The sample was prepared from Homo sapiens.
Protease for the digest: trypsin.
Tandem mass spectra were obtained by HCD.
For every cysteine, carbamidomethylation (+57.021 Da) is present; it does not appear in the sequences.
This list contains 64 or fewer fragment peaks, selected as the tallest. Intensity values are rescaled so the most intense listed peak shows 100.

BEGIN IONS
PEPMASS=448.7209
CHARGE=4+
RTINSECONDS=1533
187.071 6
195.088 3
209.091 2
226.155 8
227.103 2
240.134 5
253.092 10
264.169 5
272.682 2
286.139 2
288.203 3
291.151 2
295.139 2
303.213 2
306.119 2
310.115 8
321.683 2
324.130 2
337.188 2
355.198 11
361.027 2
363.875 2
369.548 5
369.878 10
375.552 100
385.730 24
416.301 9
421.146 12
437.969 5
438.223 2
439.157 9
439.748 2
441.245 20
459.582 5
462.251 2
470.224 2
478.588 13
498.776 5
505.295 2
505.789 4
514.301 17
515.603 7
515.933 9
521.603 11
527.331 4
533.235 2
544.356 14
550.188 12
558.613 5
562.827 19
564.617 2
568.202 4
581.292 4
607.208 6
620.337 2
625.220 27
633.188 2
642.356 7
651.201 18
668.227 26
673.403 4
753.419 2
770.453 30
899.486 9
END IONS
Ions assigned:
303.21: y2
416.30: y3
544.36: y4
272.68: y4^2
673.40: y5
770.45: y6
385.73: y6^2
899.49: y7
514.30: y8^2
562.83: y9^2
375.55: y9^3
620.34: y10^2
459.58: y11^3
478.59: y12^3
521.60: y13^3
564.62: y14^3
668.23: b6
527.33: y4-17
264.17: y4-17^2
753.42: y6-17
441.25: y7-18^2
505.30: y8-18^2
505.79: y8-17^2
187.07: int. EG
195.09: int. GH
209.09: int. EP-18
226.16: int. PK
227.10: int. EP
253.09: int. HD
306.12: int. EGH-18
310.12: int. GHD
324.13: int. EGH
337.19: int. PKE-18
355.20: int. PKE
439.16: int. EGHD
470.22: int. DPKE
581.29: int. PKEPE
Rank 1: [Carbamyl]-GEEGHDPKEPEQLRK
Confidence in the match: 0.99
Runners-up: -
Modifications: carbamylation on the N-terminus
Mass error: -0.1 ppm
Measured neutral mass: 1790.854 Da